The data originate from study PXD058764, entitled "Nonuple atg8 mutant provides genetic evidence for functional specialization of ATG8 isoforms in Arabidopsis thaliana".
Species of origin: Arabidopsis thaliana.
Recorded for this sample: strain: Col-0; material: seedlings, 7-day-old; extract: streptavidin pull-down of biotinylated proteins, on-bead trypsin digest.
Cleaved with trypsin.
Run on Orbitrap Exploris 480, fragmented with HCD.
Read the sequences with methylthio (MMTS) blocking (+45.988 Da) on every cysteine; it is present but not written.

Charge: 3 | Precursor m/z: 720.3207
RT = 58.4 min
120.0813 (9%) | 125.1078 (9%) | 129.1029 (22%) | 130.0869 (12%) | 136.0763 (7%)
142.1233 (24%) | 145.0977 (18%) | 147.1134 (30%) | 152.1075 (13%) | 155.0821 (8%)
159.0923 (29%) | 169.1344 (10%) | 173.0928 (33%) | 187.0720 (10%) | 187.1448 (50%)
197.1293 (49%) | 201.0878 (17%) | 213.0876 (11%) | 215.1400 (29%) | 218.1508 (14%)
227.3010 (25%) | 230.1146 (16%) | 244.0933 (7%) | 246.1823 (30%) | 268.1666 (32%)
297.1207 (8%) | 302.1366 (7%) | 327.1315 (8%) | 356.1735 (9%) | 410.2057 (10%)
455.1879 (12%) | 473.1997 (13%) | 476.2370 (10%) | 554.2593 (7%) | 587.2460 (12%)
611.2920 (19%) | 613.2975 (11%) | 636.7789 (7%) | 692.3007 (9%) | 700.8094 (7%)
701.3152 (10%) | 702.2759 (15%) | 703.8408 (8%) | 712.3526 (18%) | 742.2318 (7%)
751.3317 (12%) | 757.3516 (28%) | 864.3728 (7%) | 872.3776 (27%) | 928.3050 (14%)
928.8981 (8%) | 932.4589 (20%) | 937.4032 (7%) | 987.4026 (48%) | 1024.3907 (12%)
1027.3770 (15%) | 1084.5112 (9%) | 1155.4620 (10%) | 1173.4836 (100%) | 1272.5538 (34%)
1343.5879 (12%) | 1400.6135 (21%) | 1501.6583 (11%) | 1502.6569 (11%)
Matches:
* LTAEGGETGAVWDDGSHDDVK [very high]
PTMs: none
Calculated monoisotopic mass: 2157.9451 Da
Precursor error: -2.2 ppm
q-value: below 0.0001
Source protein: Jacalin-related lectin 34 (JAL34, O04310)
Taxon: Arabidopsis thaliana
Order not shown by the fragments: L1-T2, E4-E7, G15-S16
Annotated peaks:
y(1)+ 147.11
y(2)+ 246.18
y(4)+ 476.24
y(5)+ 613.30
y(7)+ 757.35
y(8)+ 872.38
y(9)+ 987.40
y(10)+ 1173.48
y(10)++ 587.25
y(11)+ 1272.55
y(11)++ 636.78
y(12)+ 1343.59
y(13)+ 1400.61
y(13)++ 700.81
y(14)+ 1501.66
y(14)++ 751.33
y(18)++ 937.40
b(2)+ 215.14
y(1)-H2O+ 129.10
y(1)-NH3+ 130.09
y(13)-NH3++ 692.30
b(2)-H2O+ 197.13
b(3)-H2O+ 268.17
a(2)+ 187.14
TA-CO internal 145.10
TA-H2O internal 155.08
TA internal 173.09
EG internal 187.07
AE internal 201.09
TGA internal 230.11
EGG internal 244.09
TAE internal 302.14
Imm-W 159.09
y(13)++ M+1 701.32
y(14)+ M+1 1502.66